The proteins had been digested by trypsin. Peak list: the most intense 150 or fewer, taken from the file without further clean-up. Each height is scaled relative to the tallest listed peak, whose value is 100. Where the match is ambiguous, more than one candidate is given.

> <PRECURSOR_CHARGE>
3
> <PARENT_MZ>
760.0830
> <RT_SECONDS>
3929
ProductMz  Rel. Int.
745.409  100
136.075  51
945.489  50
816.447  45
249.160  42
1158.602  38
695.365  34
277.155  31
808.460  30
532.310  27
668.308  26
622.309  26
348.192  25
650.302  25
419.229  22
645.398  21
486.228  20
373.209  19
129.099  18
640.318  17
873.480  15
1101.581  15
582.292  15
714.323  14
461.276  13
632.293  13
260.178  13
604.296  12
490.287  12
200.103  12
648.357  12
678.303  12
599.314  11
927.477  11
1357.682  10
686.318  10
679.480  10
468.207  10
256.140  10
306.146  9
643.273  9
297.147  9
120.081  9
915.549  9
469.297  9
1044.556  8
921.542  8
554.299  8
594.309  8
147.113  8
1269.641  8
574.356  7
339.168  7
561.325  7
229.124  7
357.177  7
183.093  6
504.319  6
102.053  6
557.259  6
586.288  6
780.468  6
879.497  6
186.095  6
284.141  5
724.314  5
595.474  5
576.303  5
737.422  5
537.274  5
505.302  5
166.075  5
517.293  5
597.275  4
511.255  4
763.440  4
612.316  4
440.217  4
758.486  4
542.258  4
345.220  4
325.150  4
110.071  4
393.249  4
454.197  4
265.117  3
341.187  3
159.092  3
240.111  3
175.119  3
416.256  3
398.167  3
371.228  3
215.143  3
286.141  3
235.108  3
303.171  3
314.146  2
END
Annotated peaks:
| m/z | ion |
|---|---|
| 147.113 | y(1) |
| 490.287 | y(4) |
| 561.325 | y(5) |
| 648.357 | y(6) |
| 745.409 | y(7) |
| 373.209 | y(7)++ |
| 816.447 | y(8) |
| 945.489 | y(9) |
| 1044.556 | y(10) |
| 1101.581 | y(11) |
| 1158.602 | y(12) |
| 277.155 | b(2) |
| 348.192 | b(3) |
| 419.229 | b(4) |
| 582.292 | b(5) |
| 808.460 | b(7) |
| 921.542 | b(8) |
| 371.228 | y(3)-H2O |
| 927.477 | y(9)-H2O |
| 1269.641 | y(13)-NH3 |
| 249.160 | a(2) |
| 554.299 | a(5) |
| 780.468 | a(7) |
| 200.103 | int. AQ |
| 235.108 | int. AY |
| 286.141 | int. GVE |
| 306.146 | int. AAY |
| 314.146 | int. AQGG |
| 357.177 | int. GVEA |
| 461.276 | int. AYLL |
| 136.075 | Imm-Y |
Candidate: YLAAYLLIAQGGVEAPSATEIK (prob. 0.99)
Modified residues: none; Precursor error: +0.7 ppm; Explained intensity: 51%; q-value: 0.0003; Neutral mass: 2277.227 Da